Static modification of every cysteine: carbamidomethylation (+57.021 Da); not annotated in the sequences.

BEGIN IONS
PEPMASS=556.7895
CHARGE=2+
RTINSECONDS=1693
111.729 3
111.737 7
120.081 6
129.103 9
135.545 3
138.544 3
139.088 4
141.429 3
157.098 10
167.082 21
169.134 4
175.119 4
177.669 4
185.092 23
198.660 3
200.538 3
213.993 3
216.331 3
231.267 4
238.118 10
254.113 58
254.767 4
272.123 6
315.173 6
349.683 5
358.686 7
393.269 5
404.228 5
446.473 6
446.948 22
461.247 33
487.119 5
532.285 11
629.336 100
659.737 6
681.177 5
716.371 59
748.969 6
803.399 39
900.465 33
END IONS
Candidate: [+42.0106]-AVPSSPAGSAAR (high, 99%)
Mods: acetylation on the N-terminus | Monoisotopic mass: 1111.5622 Da | Error: +2.0 ppm | Bonds covered: 8 of 11 | Taxon: Homo sapiens | Neutral mass: 1111.564 Da | Stretches of unproven order: A1-V2, S9-A11
Peak labels:
mz,ion
157.098,int. PS-CO
167.082,int. PS-H2O
175.119,y1+
185.092,int. PS
254.113,int. PSS-H2O
272.123,int. PSS
315.173,y7++
349.683,y8-H2O++
358.686,y8++
404.228,y4+
461.247,y5+
532.285,y6+
629.336,y7+
716.371,y8+
803.399,y9+
900.465,y10+

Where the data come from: The sample was obtained from Homo sapiens. The protein sample was treated with trypsin for digestion. For these spectra the fragmentation method was HCD.